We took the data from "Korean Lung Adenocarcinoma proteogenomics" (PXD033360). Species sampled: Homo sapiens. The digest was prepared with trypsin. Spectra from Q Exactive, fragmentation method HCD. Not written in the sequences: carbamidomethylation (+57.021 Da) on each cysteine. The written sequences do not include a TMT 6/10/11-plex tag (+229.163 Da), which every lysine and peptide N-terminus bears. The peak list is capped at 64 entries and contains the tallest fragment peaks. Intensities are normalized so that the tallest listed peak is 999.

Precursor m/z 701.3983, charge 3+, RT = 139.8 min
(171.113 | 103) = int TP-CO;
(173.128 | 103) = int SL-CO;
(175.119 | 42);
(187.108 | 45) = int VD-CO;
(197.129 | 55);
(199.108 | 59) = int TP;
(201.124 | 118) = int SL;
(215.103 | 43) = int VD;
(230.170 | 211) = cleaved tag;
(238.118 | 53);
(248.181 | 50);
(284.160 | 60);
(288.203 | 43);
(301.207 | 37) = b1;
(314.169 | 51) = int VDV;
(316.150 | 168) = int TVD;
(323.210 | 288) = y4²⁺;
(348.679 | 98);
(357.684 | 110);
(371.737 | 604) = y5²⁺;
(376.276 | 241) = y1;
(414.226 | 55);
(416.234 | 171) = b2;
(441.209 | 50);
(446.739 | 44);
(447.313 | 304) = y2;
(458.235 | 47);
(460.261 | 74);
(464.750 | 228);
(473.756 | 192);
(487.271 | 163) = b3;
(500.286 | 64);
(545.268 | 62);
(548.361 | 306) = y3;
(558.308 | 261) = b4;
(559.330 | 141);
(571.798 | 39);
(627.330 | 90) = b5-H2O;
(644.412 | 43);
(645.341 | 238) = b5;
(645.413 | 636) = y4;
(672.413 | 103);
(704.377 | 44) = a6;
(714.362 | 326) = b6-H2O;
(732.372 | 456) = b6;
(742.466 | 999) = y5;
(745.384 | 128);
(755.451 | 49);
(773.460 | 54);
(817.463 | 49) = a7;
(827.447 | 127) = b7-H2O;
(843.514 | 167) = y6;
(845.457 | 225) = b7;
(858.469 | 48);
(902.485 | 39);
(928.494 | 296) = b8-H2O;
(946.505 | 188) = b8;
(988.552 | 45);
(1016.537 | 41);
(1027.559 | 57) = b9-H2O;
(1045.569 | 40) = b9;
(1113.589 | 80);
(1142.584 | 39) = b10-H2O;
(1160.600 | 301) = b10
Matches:
1. ADAASSLTVDVTPPTAK	0.99
Modified residues: only the fixed ones
Formula: C86[13C]8H158N20[15N]2O31
Calculated monoisotopic mass: 2101.1672 Da
Precursor mass error: +2.8 ppm
Bond coverage: 16 of 16
Protein: Golgi reassembly-stacking protein 2 (GORASP2, Q9H8Y8)
Residues: 404-420
Protein's organism: Homo sapiens
Measured neutral mass: 2101.173 Da
Stretches of unproven order: none